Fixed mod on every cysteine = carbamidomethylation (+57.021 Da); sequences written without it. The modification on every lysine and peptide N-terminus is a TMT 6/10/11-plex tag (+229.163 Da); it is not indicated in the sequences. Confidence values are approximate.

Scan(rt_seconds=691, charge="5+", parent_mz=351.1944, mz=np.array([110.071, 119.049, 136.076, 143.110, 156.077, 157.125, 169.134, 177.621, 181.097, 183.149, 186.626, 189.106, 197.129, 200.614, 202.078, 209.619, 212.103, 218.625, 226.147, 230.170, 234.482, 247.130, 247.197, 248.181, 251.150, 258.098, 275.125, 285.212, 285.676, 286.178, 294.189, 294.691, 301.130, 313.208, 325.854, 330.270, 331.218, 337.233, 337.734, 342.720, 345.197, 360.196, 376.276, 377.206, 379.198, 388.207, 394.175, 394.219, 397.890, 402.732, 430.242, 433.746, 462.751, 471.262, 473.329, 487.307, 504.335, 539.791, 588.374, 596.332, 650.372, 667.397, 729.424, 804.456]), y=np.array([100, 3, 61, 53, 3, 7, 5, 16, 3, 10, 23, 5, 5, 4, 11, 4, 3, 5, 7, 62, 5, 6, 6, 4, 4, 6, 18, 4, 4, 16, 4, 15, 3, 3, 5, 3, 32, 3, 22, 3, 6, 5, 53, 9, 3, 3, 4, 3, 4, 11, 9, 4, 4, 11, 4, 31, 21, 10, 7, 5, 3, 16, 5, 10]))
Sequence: M[Oxidation]SPLHHHYQK
Reliability: almost certain, 99%
Mods: oxidation on M1
Chemical formula: C73[13C]8H124N20[15N]2O19S
Mass error: +0.8 ppm
Explained intensity: 58%
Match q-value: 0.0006
Precursor neutral mass: 1750.936 Da
Order taken from the database: none
Peak assignments: 110.071 -> imm H; 136.076 -> imm Y; 230.170 -> intact tag; 247.130 -> internal HH-CO; 251.150 -> internal LH; 275.125 -> internal HH; 301.130 -> internal HY; 360.196 -> y6 3+; 376.276 -> y1; 377.206 -> b1; 388.207 -> internal LHH; 394.219 -> y4-NH3 2+; 397.890 -> y7 3+; 402.732 -> y4 2+; 430.242 -> y8 3+; 462.751 -> y5-NH3 2+; 471.262 -> y5 2+; 487.307 -> y2-NH3; 504.335 -> y2; 539.791 -> y6 2+; 596.332 -> y7 2+; 650.372 -> y3-NH3; 667.397 -> y3; 804.456 -> y4

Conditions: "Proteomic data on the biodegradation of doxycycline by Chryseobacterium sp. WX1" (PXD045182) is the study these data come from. Organism: Chryseobacterium sp. P567. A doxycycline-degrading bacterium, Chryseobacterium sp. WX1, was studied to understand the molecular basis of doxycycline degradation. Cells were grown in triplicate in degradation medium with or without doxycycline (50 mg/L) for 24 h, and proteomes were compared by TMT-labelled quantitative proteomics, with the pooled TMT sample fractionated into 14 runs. Cleavage enzyme: trypsin. Instrument = Orbitrap Exploris 480; fragmentation = HCD.